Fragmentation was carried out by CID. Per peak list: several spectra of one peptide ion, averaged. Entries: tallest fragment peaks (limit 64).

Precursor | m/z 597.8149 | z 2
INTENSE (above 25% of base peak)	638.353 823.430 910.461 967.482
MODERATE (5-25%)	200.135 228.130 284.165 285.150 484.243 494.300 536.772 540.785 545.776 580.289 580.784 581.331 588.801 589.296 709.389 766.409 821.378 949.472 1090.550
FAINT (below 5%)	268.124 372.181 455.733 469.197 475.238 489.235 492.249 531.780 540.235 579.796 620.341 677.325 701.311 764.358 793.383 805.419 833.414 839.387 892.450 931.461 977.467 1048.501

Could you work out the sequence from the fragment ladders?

Since the precursor at m/z 597.8149 has charge 2+, its neutral mass is 1193.615 Da.

Start at 19.018 (water plus a proton) and follow the y series from the C-terminus:
y2 284.165: +265.147 = a gap that fits H + K (order open)
y4 494.300: +210.135 = a gap that fits L/I + P (order open)
y5 581.331: +87.031 = S
y6 638.353: +57.022 = G
y7 709.389: +71.036 = A
y8 766.409: +57.020 = G
y9 823.430: +57.021 = G
y10 910.461: +87.031 = S
y11 967.482: +57.021 = G
From: last y ion; to: whole peptide (MH+); difference: 227.14 = a gap that fits A + R, or L/I + N, or Q + V (order open)

b series | from N-terminus | start H+ (1.007):
b2 228.130: +227.123 = a gap that fits A + R, or L/I + N, or Q + V (order open)
b3 285.150: +57.020 = G
b4 372.181: +87.031 = S
b(n) 701.311: +329.130 = an unresolved gap
b(n) 1048.501: +347.190 = an unresolved gap
Beyond the last b ion, up to the whole peptide (MH+, less water): 128.11 = K

Between the cleavages of b 1048.501 and y 284.165, by the precursor mass: 137.04 = H

Putting the steps together: <gap 227.123>GSGGAGS<gap 210.135>HK. This is not a full sequence.

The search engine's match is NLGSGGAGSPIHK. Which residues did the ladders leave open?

The gap of 227.123 is NL, calculated 227.127.
The gap of 210.135 is PI, calculated 210.137.
Total: 1193.615 Da calculated, 1193.615 Da from the precursor.

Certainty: 0.99
Explained peaks: {"a2": 200.14, "b2": 228.13, "b3-NH3": 268.12, "y2": 284.17, "b3": 285.15, "b4": 372.18, "y10(2+)": 455.73, "b6-NH3": 469.20, "y11-H2O(2+)": 475.24, "y11(2+)": 484.24, "y4": 494.30, "y12-H2O(2+)": 531.78, "b7-NH3": 540.24, "y12(2+)": 540.79, "y5": 581.33, "p-H2O(2+)": 588.80, "p-NH3(2+)": 589.30, "y6-H2O": 620.34, "y6": 638.35, "b9": 701.31, "y7": 709.39, "y8": 766.41, "y9-H2O": 805.42, "y9": 823.43, "y10-H2O": 892.45, "y10": 910.46, "y11-H2O": 949.47, "y11": 967.48, "b12": 1048.50}